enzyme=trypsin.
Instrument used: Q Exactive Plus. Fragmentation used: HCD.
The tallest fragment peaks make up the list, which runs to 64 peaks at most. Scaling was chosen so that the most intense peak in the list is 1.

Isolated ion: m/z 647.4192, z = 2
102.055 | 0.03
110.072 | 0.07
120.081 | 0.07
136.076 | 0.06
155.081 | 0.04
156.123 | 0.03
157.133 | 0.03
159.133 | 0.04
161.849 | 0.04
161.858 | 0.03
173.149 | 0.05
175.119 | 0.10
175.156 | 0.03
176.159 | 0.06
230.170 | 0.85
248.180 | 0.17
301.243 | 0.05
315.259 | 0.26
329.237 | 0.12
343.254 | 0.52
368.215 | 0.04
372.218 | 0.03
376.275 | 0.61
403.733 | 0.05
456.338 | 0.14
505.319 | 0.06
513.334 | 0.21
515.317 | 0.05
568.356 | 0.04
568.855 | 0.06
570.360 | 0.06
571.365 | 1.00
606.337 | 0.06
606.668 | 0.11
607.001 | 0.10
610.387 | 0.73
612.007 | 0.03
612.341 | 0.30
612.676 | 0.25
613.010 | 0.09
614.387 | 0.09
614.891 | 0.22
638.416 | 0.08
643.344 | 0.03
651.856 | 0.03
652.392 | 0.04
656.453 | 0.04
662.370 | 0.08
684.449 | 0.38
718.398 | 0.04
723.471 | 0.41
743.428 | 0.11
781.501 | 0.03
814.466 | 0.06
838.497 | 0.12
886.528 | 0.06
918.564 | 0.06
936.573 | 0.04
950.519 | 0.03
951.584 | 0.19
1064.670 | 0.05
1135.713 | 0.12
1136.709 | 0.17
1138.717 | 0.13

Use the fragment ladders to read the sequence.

For precursor m/z 647.4192 and charge 2+: neutral mass 1292.824 Da.

In the y series, reading runs from the C-terminus and begins at water plus a proton (19.018):
y1 376.275: +357.257 = K(+229.16)
y2 513.334: +137.059 = H
y3 610.387: +97.053 = P
y4 723.471: +113.084 = L/I
y5 838.497: +115.026 = D
y6 951.584: +113.087 = L/I
What is left from the last y ion to MH+: 342.25 = L/I with the terminal +229.16

With a proton (1.007) as the starting point, the b ladder from the N-terminus reads:
b1 343.254: +342.247 = L/I with the terminal +229.16
b2 456.338: +113.084 = L/I
b3 571.365: +115.027 = D
b4 684.449: +113.084 = L/I
b5 781.501: +97.052 = P
b6 918.564: +137.063 = H
End of the b ladder to MH+ - H2O: 357.26 = K(+229.16)

Spectrum assigned to (+229.16)-ILDLPHK(+229.16) (calc. 1292.822 Da). The steps do not tell L from I, so the letters chosen there are not shown by the ladders.

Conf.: 99%
Peak assignments:
376.28 y1
513.33 y2
610.39 y3
723.47 y4
838.50 y5
951.58 y6
343.25 b1
456.34 b2
571.37 b3
684.45 b4
781.50 b5
918.56 b6
315.26 a1
656.45 a4
638.42 precursor-18(2+)
110.07 immonium H
230.17 tag ion